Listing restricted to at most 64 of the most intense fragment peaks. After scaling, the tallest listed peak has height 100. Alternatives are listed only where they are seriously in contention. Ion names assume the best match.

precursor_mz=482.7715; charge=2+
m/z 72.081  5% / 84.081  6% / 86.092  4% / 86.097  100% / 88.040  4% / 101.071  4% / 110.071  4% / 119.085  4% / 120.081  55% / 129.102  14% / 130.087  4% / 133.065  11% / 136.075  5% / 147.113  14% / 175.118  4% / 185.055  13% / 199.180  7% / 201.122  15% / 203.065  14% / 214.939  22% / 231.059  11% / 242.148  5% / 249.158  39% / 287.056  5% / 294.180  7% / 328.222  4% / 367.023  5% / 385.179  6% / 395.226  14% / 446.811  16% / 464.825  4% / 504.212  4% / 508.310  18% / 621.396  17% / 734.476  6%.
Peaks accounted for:
imm. K-NH3: 84.081
imm. L/I: 86.097
a1: 88.040
imm. F: 120.081
y1-H2O: 129.102
y1-NH3: 130.087
y1: 147.113
a2: 203.065
b2: 231.059
y2: 294.180
internal-LLT: 328.222
y3: 395.226
y4: 508.310
y5: 621.396
y6: 734.476
Putative peptide: DDLLLTFK - 99%
PTMs: none
Formula: C45H73N9O14
Calculated mass: 963.5277 Da
Intensity explained: 61%
Bonds covered: 6 of 7
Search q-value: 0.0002
Protein: C-22 sterol desaturase ERG5 (ERG5, P54781)
Precursor neutral mass: 963.528 Da
Residues the ladder does not order: none

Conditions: Sample origin: Saccharomyces cerevisiae. Sample details: strain: BY4741; material: cells; genotype: NAT3-protein A tagged; treatment: bait Nat3p (NatB); extract: IgG affinity purification of translating ribosomes (sel-TRAP). The protease used was trypsin. Instrument: Q Exactive, HCD.